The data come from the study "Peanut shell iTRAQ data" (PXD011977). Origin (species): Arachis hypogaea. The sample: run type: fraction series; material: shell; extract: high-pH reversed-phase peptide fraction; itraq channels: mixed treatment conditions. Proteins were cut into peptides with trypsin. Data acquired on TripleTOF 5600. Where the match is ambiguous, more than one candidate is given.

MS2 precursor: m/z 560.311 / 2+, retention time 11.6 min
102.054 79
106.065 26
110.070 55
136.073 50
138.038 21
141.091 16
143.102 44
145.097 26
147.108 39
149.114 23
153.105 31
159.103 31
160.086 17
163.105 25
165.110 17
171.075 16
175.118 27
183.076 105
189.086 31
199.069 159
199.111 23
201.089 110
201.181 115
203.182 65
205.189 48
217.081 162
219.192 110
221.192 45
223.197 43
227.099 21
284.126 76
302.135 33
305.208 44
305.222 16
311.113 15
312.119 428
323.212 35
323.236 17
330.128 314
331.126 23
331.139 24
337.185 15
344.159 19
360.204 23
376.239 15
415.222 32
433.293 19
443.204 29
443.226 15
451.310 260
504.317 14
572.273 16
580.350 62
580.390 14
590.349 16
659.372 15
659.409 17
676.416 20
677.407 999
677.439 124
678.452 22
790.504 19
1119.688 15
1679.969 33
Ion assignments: 451.310 = y1+; 580.350 = y2+; 677.407 = y3+; 790.504 = y4+; 201.089 = b2+; 330.128 = b3+; 443.204 = b4+; 659.409 = y3-H2O+; 183.076 = b2-H2O+; 312.119 = b3-H2O+; 302.135 = a3+; 189.086 = int SE-CO; 199.069 = int SE-H2O; 217.081 = int SE; 227.099 = int PE; 102.054 = E immonium; 305.208 = tag ion
Candidate sequences:
  (+42.01)-ASEIPEK(+304.21)	confident
Mods: acetylation on the N-terminus and an iTRAQ 8-plex tag on K7
Molecular formula: C42[13C]7H82N11[15N]O17
Theoretical neutral mass: 1118.6126 Da
Share of listed intensity explained: 65%
Cleavages seen: 5 of 6
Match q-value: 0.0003
Measured neutral mass: 1118.607 Da